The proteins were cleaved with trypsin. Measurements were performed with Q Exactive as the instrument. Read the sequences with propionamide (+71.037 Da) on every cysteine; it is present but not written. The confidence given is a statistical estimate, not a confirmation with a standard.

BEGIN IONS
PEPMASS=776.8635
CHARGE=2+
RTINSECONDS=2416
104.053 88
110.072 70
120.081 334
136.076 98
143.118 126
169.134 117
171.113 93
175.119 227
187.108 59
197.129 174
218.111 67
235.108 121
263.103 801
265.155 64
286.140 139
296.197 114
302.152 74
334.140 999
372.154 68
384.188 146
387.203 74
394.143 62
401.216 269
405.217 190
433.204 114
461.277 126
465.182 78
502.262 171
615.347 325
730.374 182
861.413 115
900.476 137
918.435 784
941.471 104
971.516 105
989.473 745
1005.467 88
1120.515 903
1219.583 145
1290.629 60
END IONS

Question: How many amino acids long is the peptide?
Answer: It contains 14 residues.

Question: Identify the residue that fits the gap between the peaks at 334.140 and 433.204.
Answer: The two peaks differ by 99.064; this matches valine (V), residue mass 99.068.

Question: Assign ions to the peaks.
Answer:
Imm-M: 104.05
Imm-F: 120.08
AV-28 internal: 143.12
AV internal: 171.11
y1: 175.12
a2: 235.11
b2: 263.10
DAV internal: 286.14
AVM internal: 302.15
b3: 334.14
y3-17: 384.19
y3: 401.22
a4: 405.22
b4: 433.20
y4: 502.26
y5: 615.35
y6: 730.37
y7: 861.41
y8: 918.44
y9: 989.47
y10: 1120.52
y11: 1219.58
y12: 1290.63

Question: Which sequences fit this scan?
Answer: FDAVMAGMDITPER - near certain

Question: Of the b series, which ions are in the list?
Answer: b2, b3 and b4.

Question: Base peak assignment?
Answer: The ion observed at m/z 334.140 is b3. It represents the first 3 residues (FDA), charge 1+.

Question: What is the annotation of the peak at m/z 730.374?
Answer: For m/z 730.374, the assignment is y6: the last 6 residues (DITPER), charge 1+.